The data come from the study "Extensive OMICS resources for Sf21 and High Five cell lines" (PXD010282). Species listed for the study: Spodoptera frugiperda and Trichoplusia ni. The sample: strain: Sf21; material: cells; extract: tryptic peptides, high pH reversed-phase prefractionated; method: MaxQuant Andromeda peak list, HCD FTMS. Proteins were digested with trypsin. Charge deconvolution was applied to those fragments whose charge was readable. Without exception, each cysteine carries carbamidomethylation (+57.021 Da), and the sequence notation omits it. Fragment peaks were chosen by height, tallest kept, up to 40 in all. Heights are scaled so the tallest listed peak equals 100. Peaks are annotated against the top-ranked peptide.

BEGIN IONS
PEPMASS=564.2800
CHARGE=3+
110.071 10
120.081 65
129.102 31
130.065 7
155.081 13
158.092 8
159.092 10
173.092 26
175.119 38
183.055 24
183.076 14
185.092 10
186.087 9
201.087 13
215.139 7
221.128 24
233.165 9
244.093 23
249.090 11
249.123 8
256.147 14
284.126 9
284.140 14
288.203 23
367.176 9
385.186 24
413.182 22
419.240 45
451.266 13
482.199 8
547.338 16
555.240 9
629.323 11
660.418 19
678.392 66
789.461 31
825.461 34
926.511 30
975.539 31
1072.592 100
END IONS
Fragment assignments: {"y1 +R": 175.12, "y3 +PF": 419.24, "y4 +K": 547.34, "y5 +L": 660.42, "y6 +E": 789.46, "y7 +W": 975.54, "y8 +P": 1072.59, "y1-NH3": 158.09, "b5-CH4SO": 555.24, "a2": 249.09, "internal DQ": 244.09, "internal PW": 284.14, "internal PWE": 413.18, "imm. F": 120.08, "imm. W": 159.09}
Putative peptide: M(ox)EDQVPWELKPFR
Chance of being right: 0.99
Modifications: oxidation on M1; Theoretical neutral mass: 1689.8185 Da; Mass error: -0.2 ppm; Matched intensity: 50%; Cleavages seen: 7 of 12; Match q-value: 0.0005; Precursor neutral mass: 1689.818 Da; Order not shown by the fragments: M1-V5, P11-F12